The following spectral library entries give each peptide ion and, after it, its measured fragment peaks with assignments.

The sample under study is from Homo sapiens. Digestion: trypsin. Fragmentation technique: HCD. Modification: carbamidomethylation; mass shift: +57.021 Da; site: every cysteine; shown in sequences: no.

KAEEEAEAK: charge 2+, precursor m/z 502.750
70.066	49	?
84.045	39	immonium E-H2O
84.082	376	immonium K-NH3
86.097	210	?
101.071	65	?
101.108	38	a1
102.056	55	immonium E
110.072	33	?
112.051	32	?
112.087	34	?
125.815	48	?
129.103	480	y1-H2O
130.087	108	y1-NH3
136.062	25	?
147.113	488	y1
152.057	51	?
167.056	89	?
175.120	119	?
183.114	26	b2-NH3
200.140	111	b2
201.124	36	y2-NH3
216.098	25	?
218.151	99	y2
226.083	91	?
227.105	24	?
228.135	155	?
229.118	24	?
240.134	37	?
242.187	70	?
243.110	29	?
244.093	621	?
258.145	165	?
260.198	437	?
275.172	44	?
276.156	180	?
281.052	25	?
299.062	202	?
311.171	93	b3-H2O
329.184	54	b3
339.167	81	?
340.151	23	?
344.976	40	?
355.161	44	?
356.147	34	?
357.176	253	?
359.031	32	?
373.174	30	?
374.242	101	?
388.257	22	?
389.242	22	?
390.862	39	?
408.856	64	?
415.038	66	?
467.262	27	?
468.247	91	?
470.222	49	?
484.851	23	?
485.273	999	?
486.259	242	?
493.715	39	?
494.235	50	precursor-NH3²⁺
787.346	33	b7
805.362	30	y7
876.395	56	y8
Chance of being right: 85%

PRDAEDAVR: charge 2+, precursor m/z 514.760
72.082	211	immonium V
84.045	58	immonium E-H2O
84.082	287	?
86.097	149	?
101.071	45	?
102.055	93	immonium E
110.072	133	?
112.051	143	?
112.088	198	immonium R-NH3
113.071	64	?
115.087	111	?
116.071	61	?
120.080	40	?
128.070	40	?
128.684	38	?
128.818	54	?
128.829	69	?
129.103	238	?
130.087	118	?
136.061	78	?
140.082	49	?
147.113	201	?
152.057	55	?
157.108	46	y1-H2O
158.093	176	y1-NH3
175.119	999	y1
185.089	66	?
195.112	38	?
201.123	51	?
216.135	53	?
244.166	97	?
254.162	155	b2
255.145	102	?
257.161	71	y2-NH3
272.172	465	?
274.188	124	y2
299.172	65	?
324.167	59	?
342.178	900	?
342.649	47	b6²⁺
345.225	480	y3
353.074	38	?
359.204	200	?
369.184	53	b3
370.103	86	?
398.097	131	?
457.722	61	y8-NH3²⁺
460.251	85	y4
466.233	50	y8²⁺
497.292	132	?
498.232	76	?
505.760	61	precursor-H2O²⁺
506.250	275	precursor-NH3²⁺
569.271	60	b5
587.296	71	?
629.319	43	?
631.318	68	?
660.333	85	y6
684.295	300	b6
755.334	158	b7
756.328	41	?
775.359	167	y7
826.405	58	a8
854.404	89	b8
Chance of being right: 99%

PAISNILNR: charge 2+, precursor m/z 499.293
69.071	19	?
70.066	999	immonium P
72.082	199	?
74.061	32	?
84.045	89	?
84.082	128	?
86.097	736	immonium L/I
87.056	33	immonium N
88.040	31	?
101.072	27	?
102.056	77	?
110.072	123	?
112.087	37	immonium R-NH3
120.081	182	?
127.087	33	?
129.103	144	?
130.087	47	?
136.076	64	?
141.103	509	a2
143.118	32	?
147.114	73	?
157.134	46	?
158.093	24	y1-NH3
169.098	865	b2
169.132	53	?
173.129	57	int IS-CO
175.120	170	y1
183.150	82	?
187.108	150	?
191.118	28	?
197.129	29	?
199.181	54	int IL-CO
201.124	74	int IS
211.145	32	?
215.103	29	?
227.175	26	int IL
228.135	21	int NI
272.137	29	y2-NH3
282.182	87	b3
289.162	46	y2
304.163	27	?
315.165	27	int ISN
326.174	22	?
369.215	28	b4
385.221	24	y3-NH3
393.241	18	?
393.741	40	?
402.247	126	y3
448.226	26	?
515.336	54	y4
530.259	69	?
540.262	28	?
589.354	37	?
608.319	18	?
629.376	118	y5
655.280	26	?
699.387	19	?
716.407	442	y6
771.382	32	?
784.330	44	?
785.470	40	?
786.476	66	?
829.491	290	y7
900.528	187	y8
Chance of being right: 99%